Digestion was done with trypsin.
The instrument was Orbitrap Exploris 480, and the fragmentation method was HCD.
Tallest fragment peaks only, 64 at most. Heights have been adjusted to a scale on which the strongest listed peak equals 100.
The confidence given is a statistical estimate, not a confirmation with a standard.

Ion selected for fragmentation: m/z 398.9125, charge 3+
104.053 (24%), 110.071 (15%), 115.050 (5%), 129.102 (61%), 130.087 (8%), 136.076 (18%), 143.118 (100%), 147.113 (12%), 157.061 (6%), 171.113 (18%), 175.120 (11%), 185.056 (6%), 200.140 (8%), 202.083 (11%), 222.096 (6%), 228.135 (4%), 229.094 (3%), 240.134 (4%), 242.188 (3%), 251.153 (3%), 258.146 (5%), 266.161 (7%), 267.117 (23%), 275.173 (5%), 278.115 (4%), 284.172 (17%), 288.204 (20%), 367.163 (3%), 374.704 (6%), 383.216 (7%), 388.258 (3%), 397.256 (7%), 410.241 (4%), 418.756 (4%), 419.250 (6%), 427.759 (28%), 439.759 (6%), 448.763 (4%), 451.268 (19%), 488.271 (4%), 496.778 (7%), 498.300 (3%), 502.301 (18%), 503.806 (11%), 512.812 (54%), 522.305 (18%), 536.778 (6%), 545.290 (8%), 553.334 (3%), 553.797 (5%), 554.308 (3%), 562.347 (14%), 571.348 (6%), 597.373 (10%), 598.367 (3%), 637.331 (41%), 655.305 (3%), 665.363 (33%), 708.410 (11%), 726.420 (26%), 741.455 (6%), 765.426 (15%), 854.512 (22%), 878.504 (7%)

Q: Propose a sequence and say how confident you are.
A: AVGIKESLIHK, 99%

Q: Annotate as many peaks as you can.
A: 110.07 imm(H), 129.10 y1-H2O, 130.09 y1-NH3, 143.12 a2, 147.11 y1, 171.11 b2, 200.14 a3, 228.14 b3, 240.13 int KE-H2O, 242.19 int IK, 251.15 int IH, 258.15 int KE, 266.16 y2-H2O, 284.17 y2, 397.26 y3, 418.76 y7-H2O^2, 419.25 y7-NH3^2, 427.76 y7^2, 503.81 y9-H2O^2, 512.81 y9^2, 562.35 y10^2, 597.37 y5, 708.41 y6-H2O, 726.42 y6, 854.51 y7
Likely interfering peptide: SNNLKDAYIR [z=3] - 175.12 y1, 202.08 b2, 288.20 y2, 451.27 y3, 522.31 y4, 637.33 y5, 765.43 y6